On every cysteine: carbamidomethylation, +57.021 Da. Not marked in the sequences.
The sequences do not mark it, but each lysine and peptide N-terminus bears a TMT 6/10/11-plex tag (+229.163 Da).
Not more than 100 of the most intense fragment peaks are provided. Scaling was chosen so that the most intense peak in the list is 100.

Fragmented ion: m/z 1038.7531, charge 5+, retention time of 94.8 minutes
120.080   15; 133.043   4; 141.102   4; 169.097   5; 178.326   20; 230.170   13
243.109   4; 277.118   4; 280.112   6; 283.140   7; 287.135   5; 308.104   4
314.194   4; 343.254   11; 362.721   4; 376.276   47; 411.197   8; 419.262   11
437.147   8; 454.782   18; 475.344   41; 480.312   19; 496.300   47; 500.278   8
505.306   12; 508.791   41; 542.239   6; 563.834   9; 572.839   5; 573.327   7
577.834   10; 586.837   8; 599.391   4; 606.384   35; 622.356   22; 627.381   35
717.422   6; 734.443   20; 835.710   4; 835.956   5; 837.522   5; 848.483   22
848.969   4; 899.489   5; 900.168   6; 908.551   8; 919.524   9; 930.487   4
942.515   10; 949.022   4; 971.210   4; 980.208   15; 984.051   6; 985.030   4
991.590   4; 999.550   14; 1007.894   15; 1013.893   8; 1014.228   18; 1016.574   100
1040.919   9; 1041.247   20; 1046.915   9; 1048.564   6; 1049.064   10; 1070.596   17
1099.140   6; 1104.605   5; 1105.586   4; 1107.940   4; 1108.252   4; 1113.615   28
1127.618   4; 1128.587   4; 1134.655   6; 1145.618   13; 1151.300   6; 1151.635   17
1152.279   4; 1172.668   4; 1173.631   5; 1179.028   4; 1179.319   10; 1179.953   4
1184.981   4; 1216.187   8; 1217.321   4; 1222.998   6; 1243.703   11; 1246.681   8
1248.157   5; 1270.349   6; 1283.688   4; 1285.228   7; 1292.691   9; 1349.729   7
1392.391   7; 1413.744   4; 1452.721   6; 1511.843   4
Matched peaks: 376.276 -> y1 +K, 475.344 -> y2 +V, 606.384 -> y3 +M, 734.443 -> y4 +Q, 848.483 -> y5 +N, 919.524 -> y6 +A, 1016.574 -> y7 +P, 508.791 -> y7(2+), 1145.618 -> y8 +E, 1292.691 -> y9 +F, 1452.721 -> y10 +C, 343.254 -> b1 +I, 480.312 -> b2 +H, 627.381 -> b3 +F, 314.194 -> b3(2+), 362.721 -> b4(2+) +P, 837.522 -> b5 +L, 419.262 -> b5(2+), 908.551 -> b6 +A, 454.782 -> b6(2+), 505.306 -> b7(2+) +T, 1172.668 -> b8 +Y, 586.837 -> b8(2+), 1243.703 -> b9 +A, 622.356 -> b9(2+), 1099.140 -> b16(2+), 1134.655 -> b17(2+) +A, 1216.187 -> b18(2+) +Y, 942.515 -> b21(3+) +HEQ, 980.208 -> b22(3+) +L, 1013.893 -> b23(3+) +T, 1046.915 -> b24(3+) +V, 1070.596 -> b25(3+) +A, 1113.615 -> b26(3+) +E, 1151.300 -> b27(3+) +I, 1184.981 -> b28(3+) +T, 1222.998 -> b29(3+) +N, 1246.681 -> b30(3+) +A, 717.422 -> y4-NH3, 999.550 -> y7-NH3, 500.278 -> y7-NH3(2+), 1127.618 -> y8-H2O, 1128.587 -> y8-NH3, 991.590 -> b7-H2O, 496.300 -> b7-H2O(2+), 577.834 -> b8-H2O(2+), 599.391 -> a3, 141.102 -> internal-AP-CO, 169.097 -> internal-AP, 243.109 -> internal-NQ, 277.118 -> internal-FE, 280.112 -> internal-CF-CO, 283.140 -> internal-PAN, 287.135 -> internal-TNA, 308.104 -> internal-CF, 411.197 -> internal-PANQ, 437.147 -> internal-CFE, 542.239 -> internal-PANQM, 120.080 -> imm(F), 133.043 -> imm(C(cam)), 230.170 -> tag ion, 1014.228 -> b23(3+) 13C, 1151.635 -> b27(3+) 13C
ID: IHFPLATYAPVISAEKAYHEQLTVAEITNACFEPANQMVK
Assignment confidence: 99%
Mods: only the fixed ones | Formula: C228[13C]12H373N54[15N]3O66S2 | Calculated monoisotopic mass: 5188.7338 Da | Error: -0.9 ppm | Intensity explained: 79% | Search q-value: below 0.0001 | Organism: Homo sapiens | Neutral mass: 5188.729 Da

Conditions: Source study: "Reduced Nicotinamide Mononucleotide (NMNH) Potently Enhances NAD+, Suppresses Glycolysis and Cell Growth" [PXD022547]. Taxonomy: Homo sapiens. Recorded for this sample: material: cultured cells. Proteins were proteolysed with trypsin. The instrument in this experiment was Orbitrap Fusion Lumos; ions were fragmented by HCD.